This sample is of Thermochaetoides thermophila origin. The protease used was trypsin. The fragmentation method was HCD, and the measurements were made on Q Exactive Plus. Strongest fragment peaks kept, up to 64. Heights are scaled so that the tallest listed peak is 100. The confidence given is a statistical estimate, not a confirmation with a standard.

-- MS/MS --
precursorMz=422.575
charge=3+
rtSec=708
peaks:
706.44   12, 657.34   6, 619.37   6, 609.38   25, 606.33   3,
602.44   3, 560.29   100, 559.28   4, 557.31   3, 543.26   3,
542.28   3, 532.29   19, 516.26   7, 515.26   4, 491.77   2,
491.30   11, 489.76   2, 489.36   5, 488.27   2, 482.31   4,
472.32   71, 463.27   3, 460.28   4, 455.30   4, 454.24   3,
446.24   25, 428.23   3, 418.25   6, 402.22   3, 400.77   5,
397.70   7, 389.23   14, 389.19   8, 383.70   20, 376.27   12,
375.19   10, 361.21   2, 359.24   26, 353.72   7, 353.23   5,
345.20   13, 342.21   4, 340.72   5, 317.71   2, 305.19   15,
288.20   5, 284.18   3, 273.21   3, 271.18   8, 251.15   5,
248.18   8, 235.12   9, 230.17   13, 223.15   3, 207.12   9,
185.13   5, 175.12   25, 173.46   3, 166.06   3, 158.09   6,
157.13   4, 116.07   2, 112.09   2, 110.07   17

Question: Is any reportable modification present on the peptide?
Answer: Yes; a TMT 6/10/11-plex tag on the N-terminus.

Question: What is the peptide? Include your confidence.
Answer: [+229.1629]-DTNPHLALR
Estimated probability: 99%
Other possibilities: none in contention

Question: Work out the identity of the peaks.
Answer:
b3 560.29
y4 472.32
y3 359.24
b2 446.24
y1 175.12
y5 609.38
a3 532.29
immonium H 110.07
y5++ 305.19
intact tag 230.17
b1 345.20
y6 706.44
int(PH-CO) 207.12
int(PH) 235.12
y2-NH3 271.18
b5-NH3++ 389.19
b5++ 397.70
y6++ 353.72
a2 418.25
y1-NH3 158.09
b4 657.34
int(LA) 185.13
y2 288.20
int(HL) 251.15
y4-NH3 455.30
int(LA-CO) 157.13
y3-NH3 342.21
b2-H2O 428.23
int(HL-CO) 223.15
b3-NH3 543.26
b3-H2O 542.28
b6++ 454.24
b7++ 489.76
immonium R-NH3 112.09

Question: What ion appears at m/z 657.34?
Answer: The ion b4 gives the peak at m/z 657.34; it corresponds to the first 4 residues (DTNP), charge 1+.

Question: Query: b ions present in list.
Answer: b1, b2, b3, b4, b5, b6 and b7.